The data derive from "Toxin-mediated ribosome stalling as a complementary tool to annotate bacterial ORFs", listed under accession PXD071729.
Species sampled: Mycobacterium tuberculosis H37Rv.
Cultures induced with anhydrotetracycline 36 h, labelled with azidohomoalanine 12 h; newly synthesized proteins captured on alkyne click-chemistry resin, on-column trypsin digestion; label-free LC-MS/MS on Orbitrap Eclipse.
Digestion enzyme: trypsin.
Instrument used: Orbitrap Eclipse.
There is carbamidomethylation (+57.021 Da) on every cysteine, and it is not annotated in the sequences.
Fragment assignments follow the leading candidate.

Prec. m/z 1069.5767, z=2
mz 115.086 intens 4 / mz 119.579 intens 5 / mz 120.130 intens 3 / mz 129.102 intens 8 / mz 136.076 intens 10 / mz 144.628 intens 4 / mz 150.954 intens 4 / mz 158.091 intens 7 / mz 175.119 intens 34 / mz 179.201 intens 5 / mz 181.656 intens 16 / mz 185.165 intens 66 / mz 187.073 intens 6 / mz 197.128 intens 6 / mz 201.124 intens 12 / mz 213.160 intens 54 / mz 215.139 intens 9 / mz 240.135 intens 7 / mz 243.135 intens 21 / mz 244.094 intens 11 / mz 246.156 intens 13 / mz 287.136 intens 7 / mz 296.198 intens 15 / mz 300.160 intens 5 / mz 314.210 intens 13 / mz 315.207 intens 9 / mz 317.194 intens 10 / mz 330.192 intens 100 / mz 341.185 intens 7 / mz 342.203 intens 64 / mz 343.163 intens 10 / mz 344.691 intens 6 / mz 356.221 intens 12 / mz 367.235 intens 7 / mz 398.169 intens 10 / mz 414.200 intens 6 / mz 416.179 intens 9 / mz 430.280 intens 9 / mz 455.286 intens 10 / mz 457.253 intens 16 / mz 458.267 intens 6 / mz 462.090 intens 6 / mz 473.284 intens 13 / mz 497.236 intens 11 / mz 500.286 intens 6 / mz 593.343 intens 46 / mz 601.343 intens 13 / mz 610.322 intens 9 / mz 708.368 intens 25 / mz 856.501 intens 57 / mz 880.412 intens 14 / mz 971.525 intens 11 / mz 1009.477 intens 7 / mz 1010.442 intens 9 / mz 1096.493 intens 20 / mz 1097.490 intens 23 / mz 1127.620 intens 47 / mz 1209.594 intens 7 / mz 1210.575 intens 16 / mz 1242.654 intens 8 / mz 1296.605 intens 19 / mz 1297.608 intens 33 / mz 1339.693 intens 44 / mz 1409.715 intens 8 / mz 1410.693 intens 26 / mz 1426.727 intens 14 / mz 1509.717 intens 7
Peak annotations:
158.091 → y1-NH3
175.119 → y1
185.165 → a2
187.073 → int(DA)
213.160 → b2
215.139 → int(IE-CO)
243.135 → int(IE)
246.156 → y2
314.210 → a3
342.203 → b3
343.163 → int(GTSP)
356.221 → int(IEI)
455.286 → b4
473.284 → y5
601.343 → y6
856.501 → y9
971.525 → y10
1127.620 → y12
1242.654 → y13
1339.693 → y14
1409.715 → y15-NH3
1426.727 → y15
Top hit: VIEIVGTSPDGVDAAIQGGLAR (prob. 99%)
Modifications: none; Chemical formula: C92H156N26O32; Calculated mass: 2137.1379 Da; Mass error: +0.4 ppm; Cleavages seen: 13 of 21; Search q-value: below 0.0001; Protein match: Conserved protein (Rv1498A, I6XY36); Species: Mycobacterium tuberculosis; Precursor neutral mass: 2137.139 Da; Stretches of unproven order: V1-I2, V5-T7, G11-V12, A14-I16, G18-L20
Another precursor seems to contribute: LVTAGGEVLSLSEGDDYLAAR [z=2] - y3 317.194, y4 430.280, y5 593.343, y6 708.368, y8 880.412, y10 1096.493, y12 1296.605